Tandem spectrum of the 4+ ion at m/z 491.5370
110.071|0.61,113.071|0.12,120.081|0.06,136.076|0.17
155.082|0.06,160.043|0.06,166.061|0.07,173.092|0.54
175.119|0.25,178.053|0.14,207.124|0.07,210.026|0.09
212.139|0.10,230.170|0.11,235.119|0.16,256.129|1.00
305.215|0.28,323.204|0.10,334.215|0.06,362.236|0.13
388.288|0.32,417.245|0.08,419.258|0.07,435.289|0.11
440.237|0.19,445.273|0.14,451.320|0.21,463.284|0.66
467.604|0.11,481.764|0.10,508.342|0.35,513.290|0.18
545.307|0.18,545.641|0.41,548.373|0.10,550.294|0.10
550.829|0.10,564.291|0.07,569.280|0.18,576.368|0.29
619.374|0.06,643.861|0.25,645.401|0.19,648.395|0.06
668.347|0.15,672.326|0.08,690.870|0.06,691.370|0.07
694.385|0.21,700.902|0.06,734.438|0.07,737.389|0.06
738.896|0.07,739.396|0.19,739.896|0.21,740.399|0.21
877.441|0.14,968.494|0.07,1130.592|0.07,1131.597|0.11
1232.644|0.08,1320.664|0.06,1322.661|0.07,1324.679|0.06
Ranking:
1. [+304.2071]-GTLTGEK[+304.2071]VEHQR | almost certain, 99%
PTMs: a TMTpro tag on the N-terminus and a TMTpro tag on K7; Formula: C72[13C]14H145N21[15N]4O26; Theoretical neutral mass: 1962.1144 Da; Explained intensity: 35%; Cleavages seen: 10 of 11; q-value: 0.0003; Measured neutral mass: 1962.119 Da; Order not fixed by the main ion series: H10-Q11
What each peak is: 175.12 -> y1 | 440.24 -> y3 | 569.28 -> y4 | 668.35 -> y5 | 550.83 -> y6(2+) | 643.86 -> y8(2+) | 694.39 -> y9(2+) | 362.24 -> b1 | 463.28 -> b2 | 576.37 -> b3 | 734.44 -> b5 | 648.40 -> b7(2+) | 445.27 -> b2-18 | 435.29 -> a2 | 548.37 -> a3 | 619.37 -> internal-GEK[+304.2071] | 110.07 -> immonium H | 305.22 -> cleaved tag

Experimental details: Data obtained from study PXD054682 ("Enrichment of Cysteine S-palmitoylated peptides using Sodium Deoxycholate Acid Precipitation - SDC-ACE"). Organisms in this study: Acyrthosiphon pisum and Mus musculus. Sample conditions: material: tissue membrane protein fraction (pooled TMT mix of six tissues); tmt channels: kidney, heart, brain, liver, brown adipose tissue, white adipose tissue (2 replicates each), tissue mixture; extract: SDC-ACE enriched de-palmitoylated peptides; method: TMTpro labelling, high pH RP fractionation, Orbitrap Exploris 480, HCD; fraction: high pH fraction 05. Enzyme: trypsin. Ions fragmented via HCD.